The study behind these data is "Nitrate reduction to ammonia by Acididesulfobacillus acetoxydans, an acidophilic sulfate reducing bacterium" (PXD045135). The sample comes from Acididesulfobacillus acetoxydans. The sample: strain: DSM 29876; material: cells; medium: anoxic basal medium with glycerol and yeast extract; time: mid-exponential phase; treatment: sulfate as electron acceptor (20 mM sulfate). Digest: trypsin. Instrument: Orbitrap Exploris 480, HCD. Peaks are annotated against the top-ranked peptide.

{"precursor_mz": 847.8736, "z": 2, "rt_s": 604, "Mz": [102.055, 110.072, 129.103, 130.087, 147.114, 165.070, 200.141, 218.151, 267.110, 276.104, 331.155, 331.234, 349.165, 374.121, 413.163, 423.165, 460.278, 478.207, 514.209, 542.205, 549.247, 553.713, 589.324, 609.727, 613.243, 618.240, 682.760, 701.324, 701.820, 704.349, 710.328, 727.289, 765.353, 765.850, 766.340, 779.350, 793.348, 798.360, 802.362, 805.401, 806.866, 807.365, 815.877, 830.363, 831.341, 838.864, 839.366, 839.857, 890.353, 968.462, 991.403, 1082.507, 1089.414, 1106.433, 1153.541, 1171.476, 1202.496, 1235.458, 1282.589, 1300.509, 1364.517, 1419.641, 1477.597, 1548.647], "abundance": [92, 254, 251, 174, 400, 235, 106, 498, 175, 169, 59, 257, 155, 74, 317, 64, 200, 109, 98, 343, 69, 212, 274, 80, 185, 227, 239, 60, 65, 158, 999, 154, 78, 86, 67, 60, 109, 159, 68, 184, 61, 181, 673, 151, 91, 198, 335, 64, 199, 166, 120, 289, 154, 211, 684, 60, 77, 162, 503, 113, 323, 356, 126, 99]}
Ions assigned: {"Imm-E": 102.055, "Imm-H": 110.072, "y1-18": 129.103, "y1-17": 130.087, "y1": 147.114, "y2-18": 200.141, "y2": 218.151, "int. HE": 267.110, "b2": 276.104, "y3": 331.234, "b3-64": 349.165, "int. DEE": 374.121, "b3": 413.163, "y4": 460.278, "b4-64": 478.207, "a4": 514.209, "b4": 542.205, "b5-64": 549.247, "b9^2": 553.713, "y5": 589.324, "b10-17^2": 609.727, "b5": 613.243, "b10^2": 618.240, "b11^2": 682.760, "y12-18^2": 701.324, "y12-17^2": 701.820, "y6": 704.349, "y12^2": 710.328, "b6": 727.289, "y13-18^2": 765.353, "y13-17^2": 765.850, "y7": 805.401, "prec-64^2": 815.877, "prec-18^2": 838.864, "prec-17^2": 839.366, "b7": 890.353, "y8": 968.462, "b8": 991.403, "y9": 1082.507, "b9-17": 1089.414, "b9": 1106.433, "y10": 1153.541, "b10-64": 1171.476, "b10": 1235.458, "y11": 1282.589, "b11-64": 1300.509, "b11": 1364.517, "y12": 1419.641, "b12": 1477.597, "b13": 1548.647}
Interpretation: M(ox)QHEANYTDEELAK
Chance of being right: 99%
Lower-ranked matches: none
Elemental formula: C70H107N19O28S
Share of listed intensity explained: 89%
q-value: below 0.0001
Residues the ladder does not order: M1-Q2